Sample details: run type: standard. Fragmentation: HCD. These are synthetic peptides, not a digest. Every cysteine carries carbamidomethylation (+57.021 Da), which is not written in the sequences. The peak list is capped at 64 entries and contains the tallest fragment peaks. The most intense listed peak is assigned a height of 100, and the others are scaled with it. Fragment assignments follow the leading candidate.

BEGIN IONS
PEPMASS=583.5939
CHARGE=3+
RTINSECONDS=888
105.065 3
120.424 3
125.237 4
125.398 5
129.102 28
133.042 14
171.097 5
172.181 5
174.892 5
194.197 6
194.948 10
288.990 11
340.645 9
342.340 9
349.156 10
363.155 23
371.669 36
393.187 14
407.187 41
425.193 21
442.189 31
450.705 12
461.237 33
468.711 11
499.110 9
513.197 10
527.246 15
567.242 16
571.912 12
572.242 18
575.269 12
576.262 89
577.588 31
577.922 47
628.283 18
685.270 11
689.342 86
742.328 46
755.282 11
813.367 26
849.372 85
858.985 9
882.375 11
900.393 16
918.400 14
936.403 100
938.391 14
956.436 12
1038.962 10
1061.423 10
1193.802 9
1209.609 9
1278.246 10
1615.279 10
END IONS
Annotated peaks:
mz,ion
461.24,y4+
576.26,y5+ +D
689.34,y6+ +I
849.37,y7+ +C
425.19,y7++
936.40,y8+ +S
468.71,y8++
628.28,b5+
742.33,b6+ +N
371.67,b6++
813.37,b7+ +A
407.19,b7++
900.39,b8+ +S
450.71,b8++
129.10,y1-H2O+
918.40,y8-H2O+
363.16,b6-NH3++
882.38,b8-H2O+
442.19,b8-NH3++
577.59,parent-H2O+++
577.92,parent-NH3+++
685.27,internal PCQNNA
133.04,imm C(cam)
Match: KPCQNNASCIDANEK
Confidence in the match: 99%
Modified residues: only the fixed ones
Elemental formula: C68H113N23O27S2
Precursor error: -1.1 ppm
Order taken from the database: K1-N5, A12-K15